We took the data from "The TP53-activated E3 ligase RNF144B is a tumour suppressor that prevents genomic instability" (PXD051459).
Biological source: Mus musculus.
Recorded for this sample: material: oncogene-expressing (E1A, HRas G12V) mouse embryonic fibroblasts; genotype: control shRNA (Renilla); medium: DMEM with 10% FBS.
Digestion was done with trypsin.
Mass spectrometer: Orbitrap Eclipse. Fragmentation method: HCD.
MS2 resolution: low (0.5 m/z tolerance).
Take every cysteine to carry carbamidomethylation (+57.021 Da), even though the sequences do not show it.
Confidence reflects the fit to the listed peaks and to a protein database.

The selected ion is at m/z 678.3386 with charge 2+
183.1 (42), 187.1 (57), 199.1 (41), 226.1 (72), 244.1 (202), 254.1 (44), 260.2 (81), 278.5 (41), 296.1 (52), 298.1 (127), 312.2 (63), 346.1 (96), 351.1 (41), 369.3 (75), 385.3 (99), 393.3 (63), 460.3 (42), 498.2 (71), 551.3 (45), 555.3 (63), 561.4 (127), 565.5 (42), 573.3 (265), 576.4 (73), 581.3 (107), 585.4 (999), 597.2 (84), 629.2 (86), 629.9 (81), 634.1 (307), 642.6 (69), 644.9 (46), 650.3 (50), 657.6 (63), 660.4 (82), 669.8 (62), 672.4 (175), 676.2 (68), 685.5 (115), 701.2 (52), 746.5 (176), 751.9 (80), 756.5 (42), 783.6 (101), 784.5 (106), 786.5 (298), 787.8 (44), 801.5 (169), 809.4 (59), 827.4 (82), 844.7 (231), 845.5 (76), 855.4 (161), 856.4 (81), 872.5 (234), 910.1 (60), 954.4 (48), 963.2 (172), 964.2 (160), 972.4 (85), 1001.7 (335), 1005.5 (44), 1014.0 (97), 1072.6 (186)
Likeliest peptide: GEPAEAEVPSEIK [confident, 99%]
Modifications: none
Theoretical neutral mass: 1354.6616 Da
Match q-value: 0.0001
Source protein: FK506-binding protein 15 (Fkbp15, Q6P9Q6)
Species: Mus musculus
Peak assignments: b2 187.1, y2 260.2, b6 555.3, y5 573.3, y11++ 585.4, y6 672.4, y7-H2O or b8 783.6, y7-NH3 784.5, y7 801.5, y8 872.5, y9 1001.7, y10 1072.6